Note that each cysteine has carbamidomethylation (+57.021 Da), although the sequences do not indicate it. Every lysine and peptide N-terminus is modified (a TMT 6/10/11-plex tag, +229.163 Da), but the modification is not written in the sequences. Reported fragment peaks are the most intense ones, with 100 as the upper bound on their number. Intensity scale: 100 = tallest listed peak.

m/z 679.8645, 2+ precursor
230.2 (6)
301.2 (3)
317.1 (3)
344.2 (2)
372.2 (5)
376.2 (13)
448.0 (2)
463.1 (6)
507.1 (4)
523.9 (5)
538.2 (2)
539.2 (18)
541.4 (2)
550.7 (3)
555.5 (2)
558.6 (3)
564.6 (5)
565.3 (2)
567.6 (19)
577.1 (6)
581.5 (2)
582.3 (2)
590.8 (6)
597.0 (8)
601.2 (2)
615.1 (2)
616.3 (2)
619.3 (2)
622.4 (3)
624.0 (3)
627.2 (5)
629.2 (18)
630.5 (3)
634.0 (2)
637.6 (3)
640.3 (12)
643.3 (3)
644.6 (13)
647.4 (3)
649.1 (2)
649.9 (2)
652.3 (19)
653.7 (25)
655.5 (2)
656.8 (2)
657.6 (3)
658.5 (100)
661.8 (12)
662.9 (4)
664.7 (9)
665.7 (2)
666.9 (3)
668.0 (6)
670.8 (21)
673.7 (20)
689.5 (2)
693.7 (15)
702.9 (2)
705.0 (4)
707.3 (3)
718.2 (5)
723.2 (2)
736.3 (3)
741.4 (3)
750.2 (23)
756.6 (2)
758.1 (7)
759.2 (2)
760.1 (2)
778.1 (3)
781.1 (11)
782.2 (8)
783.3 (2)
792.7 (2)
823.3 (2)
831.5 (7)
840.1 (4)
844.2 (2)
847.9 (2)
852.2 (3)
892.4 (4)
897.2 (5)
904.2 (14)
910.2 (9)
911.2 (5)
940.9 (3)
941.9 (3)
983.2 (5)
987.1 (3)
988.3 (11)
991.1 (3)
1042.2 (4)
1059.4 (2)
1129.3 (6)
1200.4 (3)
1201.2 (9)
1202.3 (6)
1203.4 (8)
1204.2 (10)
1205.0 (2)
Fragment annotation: b1 at 317.1, y1 at 376.2, precursor-H2O++ at 670.8
Candidate: SMEQFMK
Certainty: 90%
Alternatives: none
Monoisotopic mass: 1357.7140 Da; Protein: RasGAP-activating-like protein 1 (Rasal1, Q9Z268); Location: 349-355; Neutral mass: 1357.714 Da

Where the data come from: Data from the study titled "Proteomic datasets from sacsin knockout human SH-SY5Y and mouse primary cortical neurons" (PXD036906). The sample is from Mus musculus. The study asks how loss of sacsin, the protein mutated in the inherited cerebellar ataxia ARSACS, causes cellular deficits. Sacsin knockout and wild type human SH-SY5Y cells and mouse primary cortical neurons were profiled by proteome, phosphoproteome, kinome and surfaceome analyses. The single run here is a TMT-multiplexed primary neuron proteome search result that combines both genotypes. The proteins were cleaved with trypsin. Acquired with CID fragmentation. Expect fragment mass errors of up to 0.5 m/z.